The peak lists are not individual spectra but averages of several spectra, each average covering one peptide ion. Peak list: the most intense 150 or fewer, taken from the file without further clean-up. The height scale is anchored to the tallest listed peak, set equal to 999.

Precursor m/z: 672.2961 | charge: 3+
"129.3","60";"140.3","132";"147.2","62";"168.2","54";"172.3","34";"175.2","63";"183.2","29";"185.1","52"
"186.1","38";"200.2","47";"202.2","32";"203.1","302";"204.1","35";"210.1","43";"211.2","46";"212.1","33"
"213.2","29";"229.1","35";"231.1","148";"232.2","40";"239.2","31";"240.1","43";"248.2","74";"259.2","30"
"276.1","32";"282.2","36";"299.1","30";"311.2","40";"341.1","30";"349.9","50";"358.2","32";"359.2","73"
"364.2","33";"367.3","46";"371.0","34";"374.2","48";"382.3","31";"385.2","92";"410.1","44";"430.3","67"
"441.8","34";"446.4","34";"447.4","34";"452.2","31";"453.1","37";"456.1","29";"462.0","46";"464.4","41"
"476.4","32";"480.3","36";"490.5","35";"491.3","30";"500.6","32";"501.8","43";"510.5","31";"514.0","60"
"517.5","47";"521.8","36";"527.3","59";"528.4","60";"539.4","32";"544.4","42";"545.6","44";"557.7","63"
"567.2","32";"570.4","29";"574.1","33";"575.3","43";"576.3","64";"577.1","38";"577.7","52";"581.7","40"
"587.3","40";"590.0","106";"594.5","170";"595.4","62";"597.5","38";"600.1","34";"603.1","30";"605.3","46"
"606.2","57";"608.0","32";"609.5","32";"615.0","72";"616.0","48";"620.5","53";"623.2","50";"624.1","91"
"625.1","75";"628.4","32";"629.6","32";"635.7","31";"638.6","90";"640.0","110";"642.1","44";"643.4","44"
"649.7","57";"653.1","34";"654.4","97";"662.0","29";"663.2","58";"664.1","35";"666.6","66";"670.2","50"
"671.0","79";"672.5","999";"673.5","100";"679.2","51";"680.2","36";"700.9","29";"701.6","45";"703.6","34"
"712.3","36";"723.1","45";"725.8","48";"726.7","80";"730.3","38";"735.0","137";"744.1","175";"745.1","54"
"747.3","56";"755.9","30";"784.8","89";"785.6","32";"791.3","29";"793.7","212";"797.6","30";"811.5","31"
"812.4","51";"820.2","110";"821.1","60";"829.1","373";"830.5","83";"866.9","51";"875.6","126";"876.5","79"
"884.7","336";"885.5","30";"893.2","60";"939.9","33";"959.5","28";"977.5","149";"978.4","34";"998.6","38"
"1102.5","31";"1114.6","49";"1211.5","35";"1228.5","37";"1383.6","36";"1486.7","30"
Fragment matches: 147.2 = y1, 248.2 = y2, 385.2 = y3, 587.3 = y5, 701.6 = y6, 830.5 = y7, 977.5 = y8, 1114.6 = y9, 1228.5 = y10, 615.0 = y10^2, 1486.7 = y12, 744.1 = y12^2, 793.7 = y13^2, 829.1 = y14^2, 893.2 = y15^2, 231.1 = b2, 359.2 = b3, 430.3 = b4, 884.7 = b15^2, 570.4 = y5-NH3, 959.5 = y8-H2O, 735.0 = y12-H2O^2, 341.1 = b3-H2O, 875.6 = b15-H2O^2, 203.1 = a2, 784.8 = y13-H2O^2 or y13-NH3^2, 666.6 = parent-H2O^3, 978.4 = y8 M+1
Proposed peptide: TEQAVEENHFENSDHTK (confident, 99%)
PTMs: none; Elemental formula: C83H123N25O34; Monoisotopic mass: 2013.8664 Da

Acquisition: This one is from Zea mays. The spectra were recorded with HCD fragmentation. Expect fragment mass errors of up to 0.5 m/z.